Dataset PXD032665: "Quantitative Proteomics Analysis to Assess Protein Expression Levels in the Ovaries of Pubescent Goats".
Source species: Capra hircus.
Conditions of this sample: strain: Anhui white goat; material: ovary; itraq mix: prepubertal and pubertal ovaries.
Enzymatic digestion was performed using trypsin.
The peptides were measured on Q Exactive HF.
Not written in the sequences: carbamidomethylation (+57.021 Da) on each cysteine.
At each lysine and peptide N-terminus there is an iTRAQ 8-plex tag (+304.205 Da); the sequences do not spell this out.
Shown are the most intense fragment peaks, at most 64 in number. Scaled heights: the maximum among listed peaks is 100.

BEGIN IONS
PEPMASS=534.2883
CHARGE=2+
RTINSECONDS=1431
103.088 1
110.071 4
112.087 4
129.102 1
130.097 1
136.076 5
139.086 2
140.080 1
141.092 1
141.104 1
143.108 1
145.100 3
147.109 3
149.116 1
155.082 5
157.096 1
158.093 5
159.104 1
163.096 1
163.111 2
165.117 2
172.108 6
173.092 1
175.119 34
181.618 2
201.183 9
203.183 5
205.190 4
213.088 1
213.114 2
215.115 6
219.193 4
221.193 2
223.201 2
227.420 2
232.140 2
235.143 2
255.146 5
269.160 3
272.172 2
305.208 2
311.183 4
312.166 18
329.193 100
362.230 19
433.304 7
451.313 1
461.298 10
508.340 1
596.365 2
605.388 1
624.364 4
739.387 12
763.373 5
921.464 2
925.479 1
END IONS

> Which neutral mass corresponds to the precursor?
Evaluating 2 × (m/z − 1.00728) gives 1066.562 Da.

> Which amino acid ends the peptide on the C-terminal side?
Arginine, R.

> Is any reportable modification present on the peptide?
No modifications to list.

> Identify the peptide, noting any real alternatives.
GVYDPGR (confidence 98%)

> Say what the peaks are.
329.193: y(3) | 175.119: y(1) | 362.230: b(1) | 312.166: y(3)-NH3 | 739.387: b(4) | 461.298: b(2) | 433.304: a(2) | 215.115: y(2)-NH3 | 158.093: y(1)-NH3 | 136.076: immonium Y | 155.082: int. PG | 311.183: y(3)-H2O | 112.087: immonium R-NH3 | 624.364: b(3) | 232.140: y(2) | 596.365: a(3) | 213.088: int. DP

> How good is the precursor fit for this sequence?
The m/z should be 534.2930 in theory, so the error is -8.8 ppm.